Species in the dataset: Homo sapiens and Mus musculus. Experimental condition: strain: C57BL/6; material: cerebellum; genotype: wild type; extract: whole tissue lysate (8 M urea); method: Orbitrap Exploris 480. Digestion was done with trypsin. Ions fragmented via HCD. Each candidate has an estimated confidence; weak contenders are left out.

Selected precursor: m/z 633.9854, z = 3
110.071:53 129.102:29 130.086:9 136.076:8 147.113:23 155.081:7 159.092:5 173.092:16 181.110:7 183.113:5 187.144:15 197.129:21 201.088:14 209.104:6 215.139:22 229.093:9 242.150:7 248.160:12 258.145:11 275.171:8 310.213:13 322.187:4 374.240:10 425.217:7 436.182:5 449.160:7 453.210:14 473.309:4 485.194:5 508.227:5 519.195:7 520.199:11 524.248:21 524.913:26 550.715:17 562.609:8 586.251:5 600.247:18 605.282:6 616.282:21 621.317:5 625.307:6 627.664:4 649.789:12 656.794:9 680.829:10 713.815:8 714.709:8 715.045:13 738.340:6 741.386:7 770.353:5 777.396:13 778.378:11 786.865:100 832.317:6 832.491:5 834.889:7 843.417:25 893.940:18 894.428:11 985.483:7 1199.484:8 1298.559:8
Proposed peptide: LTLPDTC[Carbamidomethyl]RSDHMVVQK 99%
Precursor error: +0.1 ppm
Matched intensity: 53%
Bond coverage: 9 of 15
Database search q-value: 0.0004
Measured neutral mass: 1898.934 Da
Identified fragments: y1 = 147.113; y2 = 275.171; y3 = 374.240; y4 = 473.309; y11^2+ = 680.829; y12^2+ = 738.340; y13^2+ = 786.865; y13^3+ = 524.913; y14^2+ = 843.417; y14^3+ = 562.609; y15^2+ = 893.940; b2 = 215.139; y1-H2O = 129.102; y1-NH3 = 130.086; y2-NH3 = 258.145; y14-NH3^2+ = 834.889; b2-H2O = 197.129; b3-H2O = 310.213; a2 = 187.144; internal-C[Carbamidomethyl]RSD = 519.195; H immonium = 110.071